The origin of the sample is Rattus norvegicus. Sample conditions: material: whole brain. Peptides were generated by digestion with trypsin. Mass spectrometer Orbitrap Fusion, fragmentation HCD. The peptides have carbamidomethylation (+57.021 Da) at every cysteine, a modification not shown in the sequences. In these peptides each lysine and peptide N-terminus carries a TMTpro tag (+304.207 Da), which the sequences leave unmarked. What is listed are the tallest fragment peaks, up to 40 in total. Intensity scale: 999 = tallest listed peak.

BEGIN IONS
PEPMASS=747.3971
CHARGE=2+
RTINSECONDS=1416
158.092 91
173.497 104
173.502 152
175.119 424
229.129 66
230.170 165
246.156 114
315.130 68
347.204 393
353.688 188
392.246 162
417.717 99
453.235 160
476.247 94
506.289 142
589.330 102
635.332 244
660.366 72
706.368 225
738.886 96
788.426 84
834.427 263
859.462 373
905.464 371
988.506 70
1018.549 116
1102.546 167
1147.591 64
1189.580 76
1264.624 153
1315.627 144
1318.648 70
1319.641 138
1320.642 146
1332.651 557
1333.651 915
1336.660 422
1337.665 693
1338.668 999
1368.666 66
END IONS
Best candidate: SNEAQAIETAR
Match probability: 0.99
Modifications: only the fixed ones | Theoretical neutral mass: 1492.7806 Da | Matched intensity: 42% | Bonds covered: 10 of 10 | Measured neutral mass: 1492.780 Da
Annotated peaks: y1 175.12; y3 347.20; y8 859.46; b6 905.46; b5 834.43; b3 635.33; b4 706.37; y10 1102.55; b1 392.25; b2 506.29; b7 1018.55; y2 246.16; y5 589.33; p-NH3++ 738.89; y4 476.25; y1-NH3 158.09; y7 788.43; y6 660.37; y9 988.51; internal-NEA 315.13; y2-NH3 229.13; b8 1147.59